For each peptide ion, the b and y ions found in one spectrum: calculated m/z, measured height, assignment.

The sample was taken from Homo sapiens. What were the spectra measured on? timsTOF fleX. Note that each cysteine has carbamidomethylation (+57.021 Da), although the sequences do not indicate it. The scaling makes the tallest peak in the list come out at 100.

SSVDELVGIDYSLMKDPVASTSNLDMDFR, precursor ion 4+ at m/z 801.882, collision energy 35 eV
322.187=43 y2
389.167=62 b4
437.214=77 y3
499.224=75 y8++
518.209=46 b5
568.255=56 y4
631.293=10 b6
683.282=100 y5
730.362=66 b7
787.383=65 b8
796.366=64 y6
910.409=45 y7
925.448=55 b17++
997.441=44 y8
1015.494=65 b10
1153.027=40 y20++
1185.521=26 y10
1261.620=48 b24++

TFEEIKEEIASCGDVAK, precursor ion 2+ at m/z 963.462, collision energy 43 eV
317.218=94 y3
507.209=9 b4
620.293=50 b5
649.297=42 y6
736.329=28 y7
807.367=35 y8
877.430=100 b7
1119.557=85 b9
1178.536=9 y11
1437.657=63 b12

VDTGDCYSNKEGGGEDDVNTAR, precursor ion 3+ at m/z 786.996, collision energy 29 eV
461.247=100 y4
488.199=30 b5
635.256=62 b11++
663.767=48 b12++
674.310=47 y13++
692.278=48 b13++
774.848=91 y15++
785.310=45 b15++
1012.368=36 b9

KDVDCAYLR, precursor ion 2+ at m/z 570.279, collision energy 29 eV
244.129=19 b2
288.203=16 y2
343.198=27 b3
451.266=25 y3
458.225=32 b4
522.303=22 y4
618.255=18 b5
682.334=53 y5
689.292=18 b6
797.361=100 y6
852.356=17 b7
896.429=37 y7
965.440=53 b8
1011.456=79 y8

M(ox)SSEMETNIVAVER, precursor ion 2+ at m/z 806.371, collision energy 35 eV
304.162=54 y2
403.230=48 y3
451.149=60 b4
474.267=36 y4
573.336=63 y5
582.190=68 b5
686.420=46 y6
711.232=100 b6
901.510=25 y8
1030.553=22 y9
1161.593=39 y10